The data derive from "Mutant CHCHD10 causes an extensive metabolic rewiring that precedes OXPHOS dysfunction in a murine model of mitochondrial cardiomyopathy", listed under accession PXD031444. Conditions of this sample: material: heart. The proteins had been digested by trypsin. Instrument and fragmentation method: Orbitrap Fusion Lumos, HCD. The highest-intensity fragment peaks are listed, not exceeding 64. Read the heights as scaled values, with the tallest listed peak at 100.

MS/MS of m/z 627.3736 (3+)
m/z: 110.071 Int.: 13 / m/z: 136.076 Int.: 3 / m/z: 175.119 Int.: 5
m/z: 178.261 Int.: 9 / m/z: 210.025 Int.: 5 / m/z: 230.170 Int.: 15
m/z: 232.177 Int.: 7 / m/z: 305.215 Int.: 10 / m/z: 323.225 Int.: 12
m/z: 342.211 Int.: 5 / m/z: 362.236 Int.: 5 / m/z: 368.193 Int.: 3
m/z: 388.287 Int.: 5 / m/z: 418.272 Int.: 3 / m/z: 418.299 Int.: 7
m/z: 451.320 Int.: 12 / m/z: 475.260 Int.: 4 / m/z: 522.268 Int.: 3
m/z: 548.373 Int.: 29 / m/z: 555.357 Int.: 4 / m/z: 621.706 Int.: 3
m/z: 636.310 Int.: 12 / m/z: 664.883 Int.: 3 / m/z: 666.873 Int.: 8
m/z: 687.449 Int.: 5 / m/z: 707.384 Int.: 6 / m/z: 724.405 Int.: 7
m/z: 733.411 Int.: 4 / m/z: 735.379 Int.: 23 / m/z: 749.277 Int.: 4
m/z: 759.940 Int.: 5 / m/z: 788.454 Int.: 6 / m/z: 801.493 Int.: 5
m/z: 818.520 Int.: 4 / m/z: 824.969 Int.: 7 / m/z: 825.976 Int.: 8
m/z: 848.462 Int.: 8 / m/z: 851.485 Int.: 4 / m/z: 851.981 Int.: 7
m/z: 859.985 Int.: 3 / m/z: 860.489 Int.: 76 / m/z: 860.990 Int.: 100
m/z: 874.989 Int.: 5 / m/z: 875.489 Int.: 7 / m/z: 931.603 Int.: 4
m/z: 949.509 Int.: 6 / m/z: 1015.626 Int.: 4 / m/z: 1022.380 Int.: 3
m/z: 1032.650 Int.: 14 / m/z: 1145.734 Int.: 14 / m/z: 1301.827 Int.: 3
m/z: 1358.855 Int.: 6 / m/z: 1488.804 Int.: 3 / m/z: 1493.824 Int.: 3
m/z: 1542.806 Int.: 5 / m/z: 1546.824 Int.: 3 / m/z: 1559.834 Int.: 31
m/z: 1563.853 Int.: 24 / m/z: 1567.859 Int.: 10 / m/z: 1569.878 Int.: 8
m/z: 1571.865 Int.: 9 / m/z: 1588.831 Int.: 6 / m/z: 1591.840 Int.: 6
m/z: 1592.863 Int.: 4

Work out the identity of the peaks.
451.320 [y1 +K[+304.2071]], 548.373 [y2 +P], 818.520 [y4 +NR], 931.603 [y5 +L], 1032.650 [y6 +T], 1145.734 [y7 +I], 1301.827 [y9 +GV], 1358.855 [y10 +G], 759.940 [y11^2 +C[+57.0215]], 362.236 [b1 +[+304.2071]-G], 522.268 [b2 +C[+57.0215]], 636.310 [b4 +GG], 735.379 [b5 +V], 848.462 [b6 +I], 949.509 [b7 +T], 666.873 [b10^2 +LNR], 687.449 [y3-NH3], 801.493 [y4-NH3], 1015.626 [y6-NH3], 707.384 [a5], 305.215 [intact tag]

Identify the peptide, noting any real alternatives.
[+304.2071]-GC[+57.0215]GGVITLNRPK[+304.2071] (0.99)